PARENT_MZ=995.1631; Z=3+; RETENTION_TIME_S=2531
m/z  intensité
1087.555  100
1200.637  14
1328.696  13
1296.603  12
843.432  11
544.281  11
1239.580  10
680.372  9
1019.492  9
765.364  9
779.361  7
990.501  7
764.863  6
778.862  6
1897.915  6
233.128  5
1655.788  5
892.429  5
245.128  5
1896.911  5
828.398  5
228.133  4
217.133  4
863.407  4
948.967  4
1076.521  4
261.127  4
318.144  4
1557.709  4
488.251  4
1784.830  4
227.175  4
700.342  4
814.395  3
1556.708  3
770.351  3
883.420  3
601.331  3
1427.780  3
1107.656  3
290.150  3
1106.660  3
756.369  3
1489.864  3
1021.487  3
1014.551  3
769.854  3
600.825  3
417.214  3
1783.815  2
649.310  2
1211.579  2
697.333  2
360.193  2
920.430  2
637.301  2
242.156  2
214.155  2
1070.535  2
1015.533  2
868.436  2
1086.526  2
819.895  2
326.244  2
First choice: FGSTLGHYGVGYGPYVQLPFYGSFTLR (high, 99%)
Formula: C144H199N33O37
Calculated mass: 2982.4705 Da
Error: -1.0 ppm
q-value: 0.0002
Source protein: Intermembrane phospholipid transport system lipoprotein MlaA (mlaA, P76506)
Location: 133-159
Organism: Escherichia coli
Measured neutral mass: 2982.467 Da
Order not shown by the fragments: F1-H7, G22-R27
Peak assignments:
217.133: internal PF-CO
228.133: internal VQ
245.128: internal PF
318.144: internal YGP
360.193: internal PYV
417.214: internal GPYV
488.251: b(5)-H2O
544.281: y(9)++
600.825: y(10)++
601.331: internal PYVQL
680.372: y(6)
697.333: b(14)++
700.342: b(7)
769.854: b(15)-H2O++
770.351: b(15)-H2O++ isotope
778.862: b(15)++
779.361: b(15)++ isotope
828.398: b(16)++
843.432: y(7)
863.407: b(8)
883.420: b(17)-H2O++
892.429: b(17)++
920.430: b(9)
948.967: b(18)++
990.501: y(8)
1019.492: b(10)
1070.535: y(9)-NH3
1076.521: b(11)
1087.555: y(9)
1200.637: y(10)
1211.579: a(12)
1239.580: b(12)
1296.603: b(13)
1328.696: y(11)
1427.780: y(12)
1556.708: b(15)
1557.709: b(15) isotope
1655.788: b(16)
1783.815: b(17)
1784.830: b(17) isotope
1896.911: b(18)
1897.915: b(18) isotope

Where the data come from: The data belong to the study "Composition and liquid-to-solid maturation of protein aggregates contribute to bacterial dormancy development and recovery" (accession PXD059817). The sample was obtained from Escherichia coli. Cells lysed by homogenizer and sonication; aggregate pellet washed with Triton X-100/deoxycholate, solubilized in 8 M urea, reduced, alkylated, trypsin digested, C18 cleaned; nano-LC C18 reverse phase, Q Exactive HF positive mode DDA top 10. Recorded for this sample: material: cells; extract: insoluble protein aggregates (detergent-washed pellet). Enzyme: trypsin. Which instrument? Q Exactive HF.